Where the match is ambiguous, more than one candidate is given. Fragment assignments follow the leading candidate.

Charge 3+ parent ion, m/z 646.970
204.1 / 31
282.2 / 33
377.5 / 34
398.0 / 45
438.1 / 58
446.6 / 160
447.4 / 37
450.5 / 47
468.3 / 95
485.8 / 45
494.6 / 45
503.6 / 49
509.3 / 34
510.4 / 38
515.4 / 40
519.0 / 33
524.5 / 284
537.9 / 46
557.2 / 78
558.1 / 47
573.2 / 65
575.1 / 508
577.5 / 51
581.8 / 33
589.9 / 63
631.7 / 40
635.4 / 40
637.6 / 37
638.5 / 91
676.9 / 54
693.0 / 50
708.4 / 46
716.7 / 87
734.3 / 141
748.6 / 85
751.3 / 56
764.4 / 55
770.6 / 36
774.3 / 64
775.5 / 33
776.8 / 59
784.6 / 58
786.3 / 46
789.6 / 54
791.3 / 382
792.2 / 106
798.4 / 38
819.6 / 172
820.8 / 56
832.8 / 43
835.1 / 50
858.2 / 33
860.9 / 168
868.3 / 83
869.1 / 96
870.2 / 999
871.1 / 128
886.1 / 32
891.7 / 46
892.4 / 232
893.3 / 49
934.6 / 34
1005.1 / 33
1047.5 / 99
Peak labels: 204.1 = y2, 446.6 = y8++, 524.5 = b9++, 575.1 = b10++, 734.3 = y6, 751.3 = b13++, 774.3 = y7-NH3, 776.8 = y13++, 791.3 = y7, 792.2 = y7 iso1, 819.6 = b15-H3PO4++, 860.9 = y15-H2O++, 868.3 = b15++, 870.2 = y15++, 892.4 = y8, 893.3 = y8 iso1, 934.6 = b8, 1047.5 = b9
Sequences that fit:
- SLADRPFFITGES[Phospho]YAGK	probable, 95%
- SLADRPFFITGESY[Phospho]AGK	outside chance, 5%
Formula: C85H128N21O29P; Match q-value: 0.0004; Precursor neutral mass: 1937.888 Da

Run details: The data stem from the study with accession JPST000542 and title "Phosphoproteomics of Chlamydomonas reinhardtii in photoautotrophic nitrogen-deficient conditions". Sample conditions: organism: Chlamydomonas reinhardtii; material: cells; genotype: tar1-1 mutant; medium: photoautotrophic, nitrogen-deficient, air with 5% CO2. The peptides come from proteins digested with trypsin. The mass spectrometer was LTQ Orbitrap. Fragments were measured at unit resolution, so match them within 0.5 m/z.